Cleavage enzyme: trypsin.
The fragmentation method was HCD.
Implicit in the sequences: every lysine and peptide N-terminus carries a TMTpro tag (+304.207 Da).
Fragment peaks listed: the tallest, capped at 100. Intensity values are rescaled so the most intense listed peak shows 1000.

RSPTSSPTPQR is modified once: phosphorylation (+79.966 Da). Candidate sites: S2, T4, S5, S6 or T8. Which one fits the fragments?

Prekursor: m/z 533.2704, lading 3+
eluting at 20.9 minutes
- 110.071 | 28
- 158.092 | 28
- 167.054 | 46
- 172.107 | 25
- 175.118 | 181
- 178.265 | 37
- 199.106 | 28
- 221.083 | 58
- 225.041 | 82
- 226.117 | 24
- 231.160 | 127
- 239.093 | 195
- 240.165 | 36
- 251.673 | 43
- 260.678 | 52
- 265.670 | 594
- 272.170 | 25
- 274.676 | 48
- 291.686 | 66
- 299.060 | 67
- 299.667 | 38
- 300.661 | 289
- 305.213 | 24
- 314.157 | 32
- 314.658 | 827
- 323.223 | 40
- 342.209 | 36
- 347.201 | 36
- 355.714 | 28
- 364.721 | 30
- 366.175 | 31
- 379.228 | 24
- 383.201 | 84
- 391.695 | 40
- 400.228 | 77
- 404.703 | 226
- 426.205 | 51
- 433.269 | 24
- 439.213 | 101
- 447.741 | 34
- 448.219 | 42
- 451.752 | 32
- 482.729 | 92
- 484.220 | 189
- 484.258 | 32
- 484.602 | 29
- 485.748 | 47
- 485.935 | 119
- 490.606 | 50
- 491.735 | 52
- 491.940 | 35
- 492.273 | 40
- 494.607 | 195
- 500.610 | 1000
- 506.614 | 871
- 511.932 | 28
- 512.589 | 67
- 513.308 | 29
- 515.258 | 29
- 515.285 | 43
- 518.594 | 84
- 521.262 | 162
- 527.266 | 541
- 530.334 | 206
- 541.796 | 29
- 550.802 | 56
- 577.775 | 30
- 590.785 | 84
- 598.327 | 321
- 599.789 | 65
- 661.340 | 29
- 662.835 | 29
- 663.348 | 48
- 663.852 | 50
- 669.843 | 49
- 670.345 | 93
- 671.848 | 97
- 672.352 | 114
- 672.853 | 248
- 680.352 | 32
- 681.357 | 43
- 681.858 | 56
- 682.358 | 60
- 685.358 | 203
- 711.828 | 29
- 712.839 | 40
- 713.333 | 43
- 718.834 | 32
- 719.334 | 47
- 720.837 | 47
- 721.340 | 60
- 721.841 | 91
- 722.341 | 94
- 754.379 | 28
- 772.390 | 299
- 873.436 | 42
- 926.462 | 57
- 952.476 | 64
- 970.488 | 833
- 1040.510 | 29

Localization to S2 is in line with b2(2+) at 314.658, y9(2+) at 485.748 and y9 at 970.488; localization to T4 is not. b2(2+) at 314.658, y7 at 772.390 and y9 at 970.488: consistent with S2, not with S5. The assignment to S2 agrees with b2(2+) at 314.658, y7 at 772.390 and y9 at 970.488, while the assignment to S6 does not. Site = S2; peptide = RS(ph)PTSSPTPQR.

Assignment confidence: 99%
Assigned peaks: 500.610 = precursor-H3PO4(3+), 970.488 = y9, 314.658 = b2(2+), 265.670 = b2-H3PO4(2+), 527.266 = precursor-H2O(3+), 598.327 = y5, 772.390 = y7, 404.703 = b4-H2O(2+), 530.334 = b2-H3PO4, 685.358 = y6, 175.118 = y1, 231.160 = b1(2+), 383.201 = y3-NH3, 590.785 = b8-H2O(2+), 400.228 = y3, 599.789 = b8(2+), 952.476 = y9-H2O, 550.802 = b8-H3PO4(2+), 491.735 = b6-H2O(2+), 485.748 = y9(2+), 873.436 = y8, 448.219 = b5-H2O(2+), 299.667 = y5(2+), 451.752 = b6-H3PO4(2+), 364.721 = b4-H3PO4(2+), 754.379 = y7-H2O, 158.092 = y1-NH3, 199.106 = int(PT), 226.117 = int(PQ), 305.213 = whole tag